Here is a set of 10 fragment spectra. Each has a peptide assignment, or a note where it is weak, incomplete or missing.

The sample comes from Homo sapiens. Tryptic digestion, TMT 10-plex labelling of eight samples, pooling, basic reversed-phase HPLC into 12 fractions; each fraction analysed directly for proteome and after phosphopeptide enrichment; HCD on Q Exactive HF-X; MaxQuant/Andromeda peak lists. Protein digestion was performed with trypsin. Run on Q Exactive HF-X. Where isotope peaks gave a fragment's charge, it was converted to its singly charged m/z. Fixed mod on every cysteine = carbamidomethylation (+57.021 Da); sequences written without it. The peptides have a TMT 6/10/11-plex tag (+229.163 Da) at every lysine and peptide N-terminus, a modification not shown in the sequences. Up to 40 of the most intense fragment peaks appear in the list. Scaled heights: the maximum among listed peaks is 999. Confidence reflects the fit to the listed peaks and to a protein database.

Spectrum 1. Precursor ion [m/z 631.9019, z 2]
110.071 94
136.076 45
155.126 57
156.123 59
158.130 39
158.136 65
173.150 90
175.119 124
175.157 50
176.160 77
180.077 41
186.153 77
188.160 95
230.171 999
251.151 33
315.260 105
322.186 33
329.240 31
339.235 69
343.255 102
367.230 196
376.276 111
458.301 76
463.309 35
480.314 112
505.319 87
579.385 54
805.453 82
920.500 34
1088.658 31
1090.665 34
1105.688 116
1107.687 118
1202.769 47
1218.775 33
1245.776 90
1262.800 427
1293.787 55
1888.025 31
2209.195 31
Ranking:
1) VKGPTFR, probability 0.90
Peaks accounted for:
tag ion 230.17
precursor 1262.80
y1 175.12
y2 322.19
b1 329.24

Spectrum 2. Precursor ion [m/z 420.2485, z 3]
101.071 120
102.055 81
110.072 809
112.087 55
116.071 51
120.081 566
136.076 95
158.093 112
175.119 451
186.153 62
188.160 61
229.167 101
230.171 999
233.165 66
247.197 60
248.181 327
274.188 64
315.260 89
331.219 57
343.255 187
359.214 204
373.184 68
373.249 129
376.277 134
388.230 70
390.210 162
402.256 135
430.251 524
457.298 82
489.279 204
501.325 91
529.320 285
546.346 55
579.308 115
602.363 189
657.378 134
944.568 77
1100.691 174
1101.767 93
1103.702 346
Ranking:
1) EAVQLVNTR, probability 0.99
Peaks accounted for:
tag ion 230.17
b2 430.25
y1 175.12
b3 529.32
y4 489.28
b1 359.21
y5 602.36
y3 390.21
a2 402.26
b4 657.38
Q immonium 101.07
y1-NH3 158.09
a3 501.33
E immonium 102.06
y3-NH3 373.18
a1 331.22
R-NH3 immonium 112.09

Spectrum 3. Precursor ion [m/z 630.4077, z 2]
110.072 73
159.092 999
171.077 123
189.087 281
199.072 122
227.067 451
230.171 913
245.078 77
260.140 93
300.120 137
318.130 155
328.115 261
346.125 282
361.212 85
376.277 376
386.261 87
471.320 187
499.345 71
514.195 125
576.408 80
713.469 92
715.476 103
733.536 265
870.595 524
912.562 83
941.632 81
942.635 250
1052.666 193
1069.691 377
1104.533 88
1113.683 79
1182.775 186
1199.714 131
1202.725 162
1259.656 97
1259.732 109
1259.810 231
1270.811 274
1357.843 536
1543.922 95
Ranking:
1) VGLVASQK, probability 0.90
Peaks accounted for:
tag ion 230.17
y1 376.28
precursor 1259.81
b2 386.26
b3 499.35

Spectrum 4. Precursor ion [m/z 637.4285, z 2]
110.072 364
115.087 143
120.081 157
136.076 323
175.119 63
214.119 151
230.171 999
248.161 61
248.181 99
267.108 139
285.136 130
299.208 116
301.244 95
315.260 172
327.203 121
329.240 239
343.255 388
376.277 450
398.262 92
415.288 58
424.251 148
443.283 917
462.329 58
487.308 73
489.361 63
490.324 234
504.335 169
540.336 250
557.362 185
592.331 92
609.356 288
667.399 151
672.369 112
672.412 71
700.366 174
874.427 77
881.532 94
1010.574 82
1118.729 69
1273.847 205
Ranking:
1) LSLELLK, probability 0.40
2) LSLEIIK, probability 0.40
3) LESLILK, probability 0.05
Peaks accounted for (best match):
tag ion 230.17
y1 376.28
b1 343.26
precursor 1273.85
a1 315.26
b4 672.41
y2 489.36

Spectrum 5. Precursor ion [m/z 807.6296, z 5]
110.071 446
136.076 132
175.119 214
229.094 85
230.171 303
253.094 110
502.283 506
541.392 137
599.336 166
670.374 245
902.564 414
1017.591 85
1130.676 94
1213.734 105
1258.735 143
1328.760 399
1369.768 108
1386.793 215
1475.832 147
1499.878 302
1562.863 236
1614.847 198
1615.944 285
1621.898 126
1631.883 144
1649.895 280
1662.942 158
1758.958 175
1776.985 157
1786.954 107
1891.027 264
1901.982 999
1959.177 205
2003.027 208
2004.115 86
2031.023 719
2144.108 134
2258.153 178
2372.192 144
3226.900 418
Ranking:
1) SANPAVSKDFSSHDEINNYLQQIDQLKER, probability 0.99
Peaks accounted for:
b14 1901.98
b15 2031.02
b3 502.28
H immonium 110.07
y5 902.56
b9 1328.76
tag ion 230.17
y10 1499.88
b12 1649.90
y13 1891.03
b5 670.37
b11 1562.86
y9 1386.79
y1 175.12
a15 2003.03
b17 2258.15
a13 1758.96
b4 599.34
y11 1662.94
y12 1776.99
b10 1475.83
b18 2372.19
b12-H2O 1631.88
y8 1258.74
b16 2144.11
Y immonium 136.08
a12 1621.90
internal HD 253.09
y9-NH3 1369.77
b13 1786.95
b8 1213.73
y7 1130.68
y14 2004.12
y6 1017.59
internal NN 229.09

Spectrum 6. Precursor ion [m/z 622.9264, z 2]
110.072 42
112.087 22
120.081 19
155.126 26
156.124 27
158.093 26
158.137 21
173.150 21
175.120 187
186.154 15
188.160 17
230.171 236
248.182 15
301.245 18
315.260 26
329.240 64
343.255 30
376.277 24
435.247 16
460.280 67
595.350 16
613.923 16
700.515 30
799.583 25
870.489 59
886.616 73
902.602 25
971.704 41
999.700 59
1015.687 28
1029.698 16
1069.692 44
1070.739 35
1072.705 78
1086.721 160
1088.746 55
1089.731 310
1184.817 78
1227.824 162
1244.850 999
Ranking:
1) LKVSLAR, probability 0.99
Peaks accounted for:
precursor 1244.85
tag ion 230.17
y1 175.12
b4 886.62
b5 999.70
a5 971.70
b6 1070.74
b2 700.52
b1 343.26
y1-NH3 158.09
a1 315.26
b3 799.58
y6 902.60
R-NH3 immonium 112.09
precursor-H2O++ 613.92

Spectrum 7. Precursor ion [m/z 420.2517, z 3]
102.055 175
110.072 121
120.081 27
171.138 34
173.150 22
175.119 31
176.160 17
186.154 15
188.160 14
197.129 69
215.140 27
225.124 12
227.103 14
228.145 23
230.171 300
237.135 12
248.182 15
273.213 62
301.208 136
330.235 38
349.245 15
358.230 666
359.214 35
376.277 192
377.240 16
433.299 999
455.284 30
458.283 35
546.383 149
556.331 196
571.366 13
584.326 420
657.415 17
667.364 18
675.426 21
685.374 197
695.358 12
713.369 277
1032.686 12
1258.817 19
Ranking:
1) AGPEELGK, probability 0.99
Peaks accounted for:
y2 433.30
b2 358.23
b4 584.33
tag ion 230.17
b5 713.37
a5 685.37
a4 556.33
y1 376.28
E immonium 102.06
y3 546.38
b1 301.21
a1 273.21
a2 330.24
b3 455.28
y4 675.43
y4-H2O 657.42
internal PE 227.10
b5-H2O 695.36

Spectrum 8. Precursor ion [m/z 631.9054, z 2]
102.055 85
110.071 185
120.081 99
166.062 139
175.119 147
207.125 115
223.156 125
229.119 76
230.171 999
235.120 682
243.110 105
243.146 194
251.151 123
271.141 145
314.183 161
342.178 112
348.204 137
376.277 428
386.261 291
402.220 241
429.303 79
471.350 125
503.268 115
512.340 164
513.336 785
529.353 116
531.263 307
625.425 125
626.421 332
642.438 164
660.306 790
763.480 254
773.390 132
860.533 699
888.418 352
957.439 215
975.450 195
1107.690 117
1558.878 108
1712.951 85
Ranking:
1) SVILIFSVR, probability 0.90
Peaks accounted for:
tag ion 230.17
b4 642.44
y1 175.12
b3 529.35
F immonium 120.08

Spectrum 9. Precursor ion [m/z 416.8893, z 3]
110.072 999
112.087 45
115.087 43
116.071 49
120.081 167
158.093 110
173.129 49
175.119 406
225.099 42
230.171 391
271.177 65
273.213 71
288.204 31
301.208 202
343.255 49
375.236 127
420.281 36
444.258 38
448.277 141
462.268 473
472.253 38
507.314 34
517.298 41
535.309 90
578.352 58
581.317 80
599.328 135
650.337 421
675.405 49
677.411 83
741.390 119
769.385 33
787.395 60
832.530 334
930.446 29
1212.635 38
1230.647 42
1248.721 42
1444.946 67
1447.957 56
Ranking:
1) AFSDHSSLR, probability 0.99
Peaks accounted for:
H immonium 110.07
y4 462.27
b4 650.34
y1 175.12
tag ion 230.17
b1 301.21
F immonium 120.08
b2 448.28
y5 599.33
y3 375.24
y1-NH3 158.09
b3 535.31
y5-H2O 581.32
a1 273.21
y2-NH3 271.18
b5 787.40
R-NH3 immonium 112.09
internal HS 225.10
b3-H2O 517.30
y4-H2O 444.26
a2 420.28
a3 507.31
b5-H2O 769.39
y2 288.20
y8-H2O 930.45

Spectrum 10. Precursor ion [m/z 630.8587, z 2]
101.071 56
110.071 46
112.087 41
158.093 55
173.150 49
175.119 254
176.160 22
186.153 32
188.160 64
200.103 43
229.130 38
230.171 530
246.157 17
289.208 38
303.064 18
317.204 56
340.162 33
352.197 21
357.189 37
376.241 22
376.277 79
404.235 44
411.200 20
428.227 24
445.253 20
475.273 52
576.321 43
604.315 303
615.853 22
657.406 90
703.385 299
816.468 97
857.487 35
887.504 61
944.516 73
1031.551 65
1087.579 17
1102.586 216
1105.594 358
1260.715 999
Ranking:
1) SSAEVIAQAR, probability 0.99
Peaks accounted for:
precursor 1260.72
tag ion 230.17
b4 604.32
b5 703.39
y1 175.12
b6 816.47
y6 657.41
y9 944.52
b7 887.50
b1 317.20
Q immonium 101.07
y1-NH3 158.09
b3 475.27
b2 404.24
a4 576.32
R-NH3 immonium 112.09
a1 289.21
y2-NH3 229.13
y3-NH3 357.19
y8 857.49
y4-NH3 428.23
a2 376.24
y4 445.25
y2 246.16